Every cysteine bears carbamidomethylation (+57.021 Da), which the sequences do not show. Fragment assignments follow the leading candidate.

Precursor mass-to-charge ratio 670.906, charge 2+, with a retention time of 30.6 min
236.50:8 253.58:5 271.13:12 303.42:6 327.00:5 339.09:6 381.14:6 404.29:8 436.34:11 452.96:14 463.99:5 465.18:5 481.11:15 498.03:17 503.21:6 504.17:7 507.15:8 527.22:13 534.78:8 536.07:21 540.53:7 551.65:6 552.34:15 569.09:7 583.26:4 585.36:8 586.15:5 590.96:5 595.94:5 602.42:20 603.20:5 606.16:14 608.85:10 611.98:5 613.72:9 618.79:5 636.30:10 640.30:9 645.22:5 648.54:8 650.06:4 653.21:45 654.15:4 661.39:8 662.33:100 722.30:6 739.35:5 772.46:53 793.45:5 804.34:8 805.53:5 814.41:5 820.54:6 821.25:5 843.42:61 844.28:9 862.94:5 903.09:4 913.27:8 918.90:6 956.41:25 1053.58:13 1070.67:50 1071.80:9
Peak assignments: y3 404.29, y4 503.21, y5 602.42, y7 772.46, y8 843.42, y10 1070.67, y10^2 536.07, b3 271.13, b8 739.35, y10-17 1053.58, b5-17 481.11, b6-17 552.34, b8-17 722.30, b9-18 820.54, y5-17 or y11^2 585.36, precursor-18^2 662.33, y8 M+1 844.28, y10 M+1 1071.80
Proposed sequence: NGVNLAGLVVTKR
Estimated confidence: confident
Next best: none
Calculated monoisotopic mass: 1339.7936 Da
Explained intensity: 52%
Precursor neutral mass: 1339.797 Da
Residues whose order the peaks leave open: N1-V3, N4-L5, G7-L8, T11-R13

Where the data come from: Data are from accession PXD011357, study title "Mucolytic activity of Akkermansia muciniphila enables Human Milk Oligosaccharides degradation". Organism: Akkermansia muciniphila ATCC BAA-835. Conditions of this sample: strain: Muc T (ATCC BAA-835); material: cells; genotype: wild type; medium: basal medium with 0.5% purified mucin; time: 15 h. Enzyme used for proteolysis: trypsin. Spectra were acquired by CID fragmentation; the instrument was LTQ Orbitrap. Low-resolution MS/MS; allow 0.5 m/z on fragment masses.